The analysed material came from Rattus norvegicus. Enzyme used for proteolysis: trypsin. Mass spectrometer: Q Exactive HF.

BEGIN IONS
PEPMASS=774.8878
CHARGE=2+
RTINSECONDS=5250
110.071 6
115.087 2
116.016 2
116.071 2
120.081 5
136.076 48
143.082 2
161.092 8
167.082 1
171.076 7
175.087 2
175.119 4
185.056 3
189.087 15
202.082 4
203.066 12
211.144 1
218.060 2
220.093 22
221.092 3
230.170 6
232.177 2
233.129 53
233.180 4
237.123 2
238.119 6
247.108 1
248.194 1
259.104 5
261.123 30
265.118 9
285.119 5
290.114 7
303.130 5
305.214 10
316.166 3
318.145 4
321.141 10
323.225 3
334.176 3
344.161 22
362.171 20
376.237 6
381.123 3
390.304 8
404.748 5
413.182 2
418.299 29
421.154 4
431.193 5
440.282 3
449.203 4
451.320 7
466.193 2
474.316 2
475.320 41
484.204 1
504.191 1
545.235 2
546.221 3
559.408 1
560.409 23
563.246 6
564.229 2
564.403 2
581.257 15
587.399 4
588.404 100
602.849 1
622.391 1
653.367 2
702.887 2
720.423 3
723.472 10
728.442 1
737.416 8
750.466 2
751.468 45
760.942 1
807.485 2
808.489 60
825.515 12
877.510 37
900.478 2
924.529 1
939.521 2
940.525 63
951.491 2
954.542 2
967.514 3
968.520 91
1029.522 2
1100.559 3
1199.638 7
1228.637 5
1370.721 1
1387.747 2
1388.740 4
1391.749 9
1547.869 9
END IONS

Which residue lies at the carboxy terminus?
N, that is, asparagine.

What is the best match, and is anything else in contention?
(tmtpro)-LGIYGC(cam)PYTSN 0.99

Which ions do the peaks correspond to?
588.404: b3+, 968.520: b6+, 940.525: a6+, 808.489: b5+, 233.129: int PY-CO, 136.076: Y immonium, 751.468: b4+, 475.320: b2+, 261.123: int PY, 418.299: b1+, 560.409: a3+, 220.093: y2+, 344.161: int PYT-H2O, 362.171: int PYT, 581.257: y5+, 189.087: int TS, 203.066: y2-NH3+, 321.141: y3+, 305.214: whole tag, 723.472: a4+, 265.118: int YT, 390.304: a1+, 161.092: int TS-CO, 171.076: int TS-H2O, 563.246: y5-H2O+, 303.130: y3-H2O+, 1228.637: b8+, 421.154: int C(cam)PY, 449.203: int PYTS, 202.082: y2-H2O+, 334.176: int GIY, 221.092: int YG, 381.123: int YGC(cam), 218.060: int GC(cam), 466.193: y4-H2O+, 237.123: int YT-CO, 564.229: y5-NH3+, 484.204: y4+, 247.108: int YT-H2O

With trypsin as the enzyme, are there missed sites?
No missed sites.

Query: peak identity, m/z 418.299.
The ion b1+ gives the peak at m/z 418.299; it corresponds to the first residue (L), charge 1+.

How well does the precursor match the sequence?
m/z calculated: 774.8880. Resulting error: -0.3 ppm.

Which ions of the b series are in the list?
b1, b2, b3, b4, b5, b6 and b8.